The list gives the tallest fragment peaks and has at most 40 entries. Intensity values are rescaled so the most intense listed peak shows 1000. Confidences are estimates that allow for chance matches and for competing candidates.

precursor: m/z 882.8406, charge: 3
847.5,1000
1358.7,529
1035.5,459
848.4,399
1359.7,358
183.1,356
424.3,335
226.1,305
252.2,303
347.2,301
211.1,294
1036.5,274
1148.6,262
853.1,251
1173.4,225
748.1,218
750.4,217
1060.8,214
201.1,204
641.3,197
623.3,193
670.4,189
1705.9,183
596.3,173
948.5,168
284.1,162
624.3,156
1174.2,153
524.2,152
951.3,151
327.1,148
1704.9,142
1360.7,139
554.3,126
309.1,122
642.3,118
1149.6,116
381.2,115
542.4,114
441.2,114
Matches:
1. ISTPQTNTVPIK(+8.01)PLISTPPVSSQPK(+8.01) (high)
Error: +0.9 ppm
Protein: WW domain-containing adapter protein with coiled-coil (WAC, Q9BTA9)
Position in protein: 455-479
Neutral mass: 2645.500 Da
Stretches of unproven order: I1-S2, P4-Q5, T6-V9, P10-I11, P13-L14, S21-Q23, P24-K25
Assignments: y2 = 252.2; y5 = 554.3; y6++ = 327.1; y7 = 750.4; y8 = 847.5; y8++ = 424.3; y9 = 948.5; y10 = 1035.5; y11 = 1148.6; y13 = 1358.7; y14++ = 748.1; y16 = 1704.9; y16++ = 853.1; y20++ = 1060.8; y22++ = 1173.4; b2 = 201.1; b2-H2O = 183.1; b3-H2O = 284.1; b4-H2O = 381.2; y8 isotope = 848.4; y10 isotope = 1036.5; y11 isotope = 1149.6; y13 isotope = 1359.7; y16 isotope = 1705.9

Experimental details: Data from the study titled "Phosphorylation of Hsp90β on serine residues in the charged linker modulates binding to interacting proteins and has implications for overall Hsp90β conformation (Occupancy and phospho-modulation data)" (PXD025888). Species of origin: Homo sapiens. The measurements were made on Orbitrap Fusion. MS2 resolution: low (0.5 m/z tolerance).